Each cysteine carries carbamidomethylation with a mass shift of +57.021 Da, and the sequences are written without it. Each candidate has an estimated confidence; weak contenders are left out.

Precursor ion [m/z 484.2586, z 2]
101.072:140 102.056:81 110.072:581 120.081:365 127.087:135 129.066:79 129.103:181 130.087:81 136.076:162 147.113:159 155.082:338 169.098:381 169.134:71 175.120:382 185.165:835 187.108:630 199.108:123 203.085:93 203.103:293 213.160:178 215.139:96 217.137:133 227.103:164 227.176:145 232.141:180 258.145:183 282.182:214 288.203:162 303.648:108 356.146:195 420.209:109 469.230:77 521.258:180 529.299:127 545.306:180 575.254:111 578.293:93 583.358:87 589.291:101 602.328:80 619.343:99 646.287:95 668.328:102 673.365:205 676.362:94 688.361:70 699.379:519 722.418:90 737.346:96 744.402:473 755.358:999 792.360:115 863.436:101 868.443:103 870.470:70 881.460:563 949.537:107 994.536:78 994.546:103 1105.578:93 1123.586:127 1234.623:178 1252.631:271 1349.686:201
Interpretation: VISFTGSEK (firm, 99%)
Elemental formula: C43H70N10O15
Calculated monoisotopic mass: 966.5022 Da
Precursor error: +0.4 ppm
Share of listed intensity explained: 30%
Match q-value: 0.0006
Precursor neutral mass: 966.503 Da
Fragment ions:
101.072 140 unassigned
102.056 81 Imm-E
110.072 581 unassigned
120.081 365 Imm-F
127.087 135 unassigned
129.066 79 unassigned
129.103 181 y1-H2O
130.087 81 y1-NH3
136.076 162 unassigned
147.113 159 y1
155.082 338 unassigned
169.098 381 unassigned
169.134 71 unassigned
175.120 382 unassigned
185.165 835 a2
187.108 630 unassigned
199.108 123 unassigned
203.085 93 unassigned
203.103 293 unassigned
213.160 178 b2
215.139 96 unassigned
217.137 133 unassigned
227.103 164 unassigned
227.176 145 unassigned
232.141 180 unassigned
258.145 183 y2-H2O
282.182 214 b3-H2O
288.203 162 unassigned
303.648 108 unassigned
356.146 195 unassigned
420.209 109 y4
469.230 77 unassigned
521.258 180 y5
529.299 127 unassigned
545.306 180 unassigned
575.254 111 unassigned
578.293 93 unassigned
583.358 87 unassigned
589.291 101 unassigned
602.328 80 unassigned
619.343 99 unassigned
646.287 95 unassigned
668.328 102 y6
673.365 205 unassigned
676.362 94 unassigned
688.361 70 unassigned
699.379 519 unassigned
722.418 90 unassigned
737.346 96 y7-H2O
744.402 473 unassigned
755.358 999 y7
792.360 115 unassigned
863.436 101 unassigned
868.443 103 y8
870.470 70 unassigned
881.460 563 unassigned
949.537 107 unassigned
994.536 78 unassigned
994.546 103 unassigned
1105.578 93 unassigned
1123.586 127 unassigned
1234.623 178 unassigned
1252.631 271 unassigned
1349.686 201 unassigned

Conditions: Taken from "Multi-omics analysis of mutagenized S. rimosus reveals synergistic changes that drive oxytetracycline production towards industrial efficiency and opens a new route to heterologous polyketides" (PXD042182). The origin of the sample is Streptomyces rimosus subsp. rimosus. Proteins were proteolysed with trypsin. Instrument: Q Exactive HF. These are deconvoluted peaks, so an ion of higher charge, the precursor included, can appear at its 1+ m/z.